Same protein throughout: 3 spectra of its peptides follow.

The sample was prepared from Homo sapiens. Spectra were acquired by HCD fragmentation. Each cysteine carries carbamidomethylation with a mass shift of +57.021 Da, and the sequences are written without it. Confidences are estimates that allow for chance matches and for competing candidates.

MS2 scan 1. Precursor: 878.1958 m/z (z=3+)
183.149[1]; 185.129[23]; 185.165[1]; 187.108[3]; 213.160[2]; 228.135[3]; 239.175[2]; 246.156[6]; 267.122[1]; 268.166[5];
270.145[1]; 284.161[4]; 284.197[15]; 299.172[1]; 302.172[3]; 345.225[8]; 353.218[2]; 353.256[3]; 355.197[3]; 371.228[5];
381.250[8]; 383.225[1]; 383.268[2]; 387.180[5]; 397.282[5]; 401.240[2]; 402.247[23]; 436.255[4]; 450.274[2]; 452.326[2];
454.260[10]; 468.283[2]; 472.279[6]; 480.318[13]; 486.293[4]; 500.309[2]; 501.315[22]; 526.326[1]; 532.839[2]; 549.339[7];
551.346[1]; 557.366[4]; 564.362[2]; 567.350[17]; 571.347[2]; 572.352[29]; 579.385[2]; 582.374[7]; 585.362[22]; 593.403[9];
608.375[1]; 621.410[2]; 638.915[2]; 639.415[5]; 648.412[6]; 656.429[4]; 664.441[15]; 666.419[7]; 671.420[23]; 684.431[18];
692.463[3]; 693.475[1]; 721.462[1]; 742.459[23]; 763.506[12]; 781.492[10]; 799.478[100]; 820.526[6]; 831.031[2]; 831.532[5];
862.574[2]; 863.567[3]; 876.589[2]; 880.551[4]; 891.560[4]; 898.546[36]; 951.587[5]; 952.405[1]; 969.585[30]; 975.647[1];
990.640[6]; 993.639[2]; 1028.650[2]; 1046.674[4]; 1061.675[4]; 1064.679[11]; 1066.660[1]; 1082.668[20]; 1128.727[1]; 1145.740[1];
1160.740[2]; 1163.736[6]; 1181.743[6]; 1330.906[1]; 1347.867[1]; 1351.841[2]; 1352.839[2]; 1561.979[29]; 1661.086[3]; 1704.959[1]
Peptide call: GSSRALVSTLVPLGLVLAVGAVAVGVAR, 0.90
Annotated peaks: y2 = 246.156, y3 = 345.225, y4 = 402.247, y5 = 501.315, y6 = 572.352, y7 = 671.420, y8 = 742.459, y9 = 799.478, y10 = 898.546, y11 = 969.585, y12 = 1082.668, y13 = 1181.743, y15 = 1351.841, y17 = 1561.979, y17²⁺ = 781.492, y18²⁺ = 831.031, internal AL = 185.129, internal LV-CO = 185.165, internal VS = 187.108, internal LV = 213.160, internal AVG = 228.135, internal PLG = 268.166, internal STL-H2O = 284.161, internal ALV = 284.197, internal AVGA = 299.172, internal STL = 302.172, internal ALVS = 371.228, internal PLGL = 381.250, internal LGLV = 383.268, internal LVLA = 397.282, internal LVST = 401.240, internal PLGLV = 480.318, internal PLGLVL = 593.403, y15+i = 1352.839

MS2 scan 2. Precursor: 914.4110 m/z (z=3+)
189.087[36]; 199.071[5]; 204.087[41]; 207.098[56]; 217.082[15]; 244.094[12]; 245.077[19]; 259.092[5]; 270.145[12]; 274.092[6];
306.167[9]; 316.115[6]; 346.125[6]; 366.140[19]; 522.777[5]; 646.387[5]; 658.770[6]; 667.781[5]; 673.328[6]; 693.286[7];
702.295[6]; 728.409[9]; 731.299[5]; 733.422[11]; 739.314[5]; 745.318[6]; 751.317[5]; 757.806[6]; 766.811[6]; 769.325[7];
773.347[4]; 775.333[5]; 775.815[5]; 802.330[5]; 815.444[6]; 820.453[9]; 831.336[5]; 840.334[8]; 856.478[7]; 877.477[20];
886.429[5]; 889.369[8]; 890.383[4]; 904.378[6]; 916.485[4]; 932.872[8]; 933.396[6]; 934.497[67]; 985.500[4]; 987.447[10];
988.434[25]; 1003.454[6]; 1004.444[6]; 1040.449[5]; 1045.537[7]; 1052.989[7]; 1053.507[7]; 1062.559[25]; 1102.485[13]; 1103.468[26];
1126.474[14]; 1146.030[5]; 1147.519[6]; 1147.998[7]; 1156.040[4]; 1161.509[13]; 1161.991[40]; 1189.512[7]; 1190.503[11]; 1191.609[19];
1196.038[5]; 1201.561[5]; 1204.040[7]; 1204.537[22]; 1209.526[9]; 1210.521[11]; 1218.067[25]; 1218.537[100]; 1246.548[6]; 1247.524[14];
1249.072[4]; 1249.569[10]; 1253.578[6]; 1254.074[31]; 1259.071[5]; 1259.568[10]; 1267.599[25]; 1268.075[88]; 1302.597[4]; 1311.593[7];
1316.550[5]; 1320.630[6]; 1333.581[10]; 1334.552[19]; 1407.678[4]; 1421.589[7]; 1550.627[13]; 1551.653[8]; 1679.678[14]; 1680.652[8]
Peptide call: DQ(deam)ADGSRASVDSGSSEEQGGSSRALVST, 0.99
Annotated peaks: y2 = 207.098, y3 = 306.167, y6 = 646.387, y7 = 733.422, y8 = 820.453, y9 = 877.477, y10 = 934.497, y11 = 1062.559, y12 = 1191.609, y13 = 1320.630, y14 = 1407.678, y24²⁺ = 1156.040, y26²⁺ = 1249.072, b2 = 245.077, b3 = 316.115, b7 = 731.299, b8 = 802.330, b9 = 889.369, b10 = 988.434, b11 = 1103.468, b12 = 1190.503, b13 = 1247.524, b14 = 1334.552, b14²⁺ = 667.781, b15 = 1421.589, b16 = 1550.627, b16²⁺ = 775.815, b17 = 1679.678, b17²⁺ = 840.334, b18²⁺ = 904.378, b19²⁺ = 932.872, b23²⁺ = 1126.474, b24²⁺ = 1161.991, b25²⁺ = 1218.537, b26²⁺ = 1268.075, b27²⁺ = 1311.593, y2-H2O = 189.087, y10-H2O = 916.485, y11-NH3 = 1045.537, y11-H2O²⁺ = 522.777, y24-NH3²⁺ = 1147.519, y25-H2O²⁺ = 1204.537, b14-H2O = 1316.550, b14-H2O²⁺ = 658.770, b15-H2O²⁺ = 702.295, b16-H2O²⁺ = 766.811, b17-H2O²⁺ = 831.336, b25-H2O²⁺ = 1209.526, b26-H2O²⁺ = 1259.071, b26-NH3²⁺ = 1259.568, b27-H2O²⁺ = 1302.597, a2 = 217.082, internal ADG = 244.094, internal EE = 259.092, internal SEE = 346.125, y26²⁺+i = 1249.569

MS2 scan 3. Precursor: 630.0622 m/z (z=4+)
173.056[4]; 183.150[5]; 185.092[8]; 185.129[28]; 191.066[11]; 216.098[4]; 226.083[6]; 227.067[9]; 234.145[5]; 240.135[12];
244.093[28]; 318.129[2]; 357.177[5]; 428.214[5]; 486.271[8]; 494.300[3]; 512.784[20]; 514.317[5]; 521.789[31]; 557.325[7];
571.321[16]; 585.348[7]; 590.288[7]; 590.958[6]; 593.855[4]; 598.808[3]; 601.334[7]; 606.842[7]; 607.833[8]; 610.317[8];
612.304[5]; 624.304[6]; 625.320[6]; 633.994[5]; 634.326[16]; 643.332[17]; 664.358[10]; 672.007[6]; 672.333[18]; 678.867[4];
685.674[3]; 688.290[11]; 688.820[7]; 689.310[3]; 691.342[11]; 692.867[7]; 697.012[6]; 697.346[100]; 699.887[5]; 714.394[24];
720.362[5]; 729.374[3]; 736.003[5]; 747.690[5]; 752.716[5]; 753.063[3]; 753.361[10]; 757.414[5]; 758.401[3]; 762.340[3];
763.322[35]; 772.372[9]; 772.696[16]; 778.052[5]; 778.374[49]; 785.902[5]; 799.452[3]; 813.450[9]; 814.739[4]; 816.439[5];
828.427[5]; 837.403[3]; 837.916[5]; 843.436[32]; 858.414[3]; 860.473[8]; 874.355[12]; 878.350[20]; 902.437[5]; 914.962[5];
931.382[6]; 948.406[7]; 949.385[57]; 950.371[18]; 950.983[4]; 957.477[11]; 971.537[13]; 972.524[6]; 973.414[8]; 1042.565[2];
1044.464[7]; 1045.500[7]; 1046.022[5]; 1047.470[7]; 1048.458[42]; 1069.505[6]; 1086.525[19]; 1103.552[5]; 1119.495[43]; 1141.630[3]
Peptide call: AIQDPRLFAEEKAVADTRDQ(deam)ADG, 0.99
Annotated peaks: y2 = 191.066, y7 = 763.322, y8 = 878.350, y9 = 949.385, y10 = 1048.458, y11 = 1119.495, y12²⁺ = 624.304, y13²⁺ = 688.820, y19³⁺ = 697.346, y21³⁺ = 778.374, y22⁴⁺ = 612.304, b2 = 185.129, b4 = 428.214, b20³⁺ = 752.716, b22³⁺ = 814.739, y2-H2O = 173.056, y3-H2O = 244.093, y9-H2O = 931.382, internal IQD = 357.177, internal PRLF = 514.317, internal PRLFA = 585.348, internal PRLFAE = 714.394

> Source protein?
Polymeric immunoglobulin receptor (PIGR, P01833).

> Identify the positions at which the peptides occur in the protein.
AIQDPRLFAEEKAVADTRDQADG (598-620), DQADGSRASVDSGSSEEQGGSSRALVST (616-643), GSSRALVSTLVPLGLVLAVGAVAVGVAR (635-662).

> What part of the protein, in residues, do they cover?
That is 65 of 764 residues, so 9%.